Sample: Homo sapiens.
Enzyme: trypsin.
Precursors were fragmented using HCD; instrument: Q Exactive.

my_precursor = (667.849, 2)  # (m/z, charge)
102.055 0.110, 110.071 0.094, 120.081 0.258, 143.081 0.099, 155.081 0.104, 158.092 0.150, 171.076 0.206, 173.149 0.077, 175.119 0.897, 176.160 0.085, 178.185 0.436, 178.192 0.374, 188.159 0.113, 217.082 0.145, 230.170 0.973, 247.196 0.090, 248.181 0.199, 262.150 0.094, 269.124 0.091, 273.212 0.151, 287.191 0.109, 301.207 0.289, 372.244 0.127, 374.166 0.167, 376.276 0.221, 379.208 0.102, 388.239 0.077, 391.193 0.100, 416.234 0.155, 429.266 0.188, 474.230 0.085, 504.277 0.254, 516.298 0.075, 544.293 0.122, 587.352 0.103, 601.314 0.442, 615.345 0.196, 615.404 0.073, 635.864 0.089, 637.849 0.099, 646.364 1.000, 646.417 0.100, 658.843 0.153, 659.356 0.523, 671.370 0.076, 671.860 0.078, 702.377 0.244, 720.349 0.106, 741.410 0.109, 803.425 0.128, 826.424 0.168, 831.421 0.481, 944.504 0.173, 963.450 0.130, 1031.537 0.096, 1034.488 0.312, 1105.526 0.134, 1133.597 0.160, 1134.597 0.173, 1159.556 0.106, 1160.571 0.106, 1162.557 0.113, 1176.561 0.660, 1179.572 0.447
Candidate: [TMT6plex]-AAGWSELSER (prob. 99%)
Chemical formula: C55[13C]4H92N15[15N]O19 | Matched intensity: 41% | Bond coverage: 9 of 9 | Protein: Pterin-4-alpha-carbinolamine dehydratase 2 (PCBD2, Q9H0N5) | Organism: Homo sapiens
Marked peaks:
- 175.119: y1
- 391.193: y3
- 504.277: y4
- 720.349: y6
- 963.450: y8
- 1034.488: y9
- 301.207: b1
- 372.244: b2
- 429.266: b3
- 615.345: b4
- 702.377: b5
- 831.421: b6
- 944.504: b7
- 1031.537: b8
- 1160.571: b9
- 158.092: y1-NH3
- 374.166: y3-NH3
- 273.212: a1
- 587.352: a4
- 803.425: a6
- 658.843: p-H2O^2
- 102.055: imm E
- 230.170: whole tag